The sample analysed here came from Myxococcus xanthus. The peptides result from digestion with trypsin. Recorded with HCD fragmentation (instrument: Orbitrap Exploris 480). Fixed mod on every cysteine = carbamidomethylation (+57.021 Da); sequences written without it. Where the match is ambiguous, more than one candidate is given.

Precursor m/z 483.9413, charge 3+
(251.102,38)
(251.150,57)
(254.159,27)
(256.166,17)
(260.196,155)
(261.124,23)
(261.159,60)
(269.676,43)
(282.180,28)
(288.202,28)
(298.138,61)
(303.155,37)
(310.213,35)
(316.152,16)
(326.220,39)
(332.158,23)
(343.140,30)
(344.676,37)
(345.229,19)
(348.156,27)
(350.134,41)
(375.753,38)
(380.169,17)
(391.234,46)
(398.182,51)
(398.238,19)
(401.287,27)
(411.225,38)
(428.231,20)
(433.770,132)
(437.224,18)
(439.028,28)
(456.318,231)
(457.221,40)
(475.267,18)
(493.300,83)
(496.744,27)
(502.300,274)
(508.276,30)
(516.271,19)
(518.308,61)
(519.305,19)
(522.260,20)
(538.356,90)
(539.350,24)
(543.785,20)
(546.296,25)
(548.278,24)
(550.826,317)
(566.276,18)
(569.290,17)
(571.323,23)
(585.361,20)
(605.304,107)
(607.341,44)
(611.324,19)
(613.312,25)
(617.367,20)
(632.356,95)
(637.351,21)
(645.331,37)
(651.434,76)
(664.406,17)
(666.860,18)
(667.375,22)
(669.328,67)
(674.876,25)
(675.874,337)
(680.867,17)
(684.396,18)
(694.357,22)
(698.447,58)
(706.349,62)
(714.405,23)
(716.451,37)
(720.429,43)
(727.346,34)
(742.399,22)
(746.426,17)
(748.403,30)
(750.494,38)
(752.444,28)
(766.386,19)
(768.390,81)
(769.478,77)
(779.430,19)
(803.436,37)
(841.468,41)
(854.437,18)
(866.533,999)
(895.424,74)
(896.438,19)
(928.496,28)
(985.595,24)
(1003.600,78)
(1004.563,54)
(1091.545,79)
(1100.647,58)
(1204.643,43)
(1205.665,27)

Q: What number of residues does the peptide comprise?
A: Length: 13 residues.

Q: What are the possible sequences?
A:
1) VSYPHPALEPVLK: secure

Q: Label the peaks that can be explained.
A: 260.196: y2 +LK, 456.318: y4 +PV, 585.361: y5 +E, 698.447: y6 +L, 769.478: y7 +A, 866.533: y8 +P, 433.770: y8^2, 1003.600: y9 +H, 502.300: y9^2, 1100.647: y10 +P, 550.826: y10^2, 632.356: y11^2 +Y, 675.874: y12^2 +S, 1091.545: b10, 493.300: y9-H2O^2, 332.158: b3-H2O, 566.276: b5-H2O, 251.102: internal-SY, 261.124: internal-YP, 282.180: internal-PAL, 310.213: internal-PVL, 348.156: internal-SYP, 398.182: internal-YPH, 411.225: internal-PALE, 508.276: internal-PALEP, 607.341: internal-PALEPV, 645.331: internal-PHPALE

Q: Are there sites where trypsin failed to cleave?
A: None.

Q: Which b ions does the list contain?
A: b10.

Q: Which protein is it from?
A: DNA polymerase III subunit alpha (BHS09_29210, A0AAE6G492), residues 669 to 681; number of other genes with the same peptide: 1.

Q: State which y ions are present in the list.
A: y2, y4, y5, y6, y7, y8, y9, y10, y11 and y12.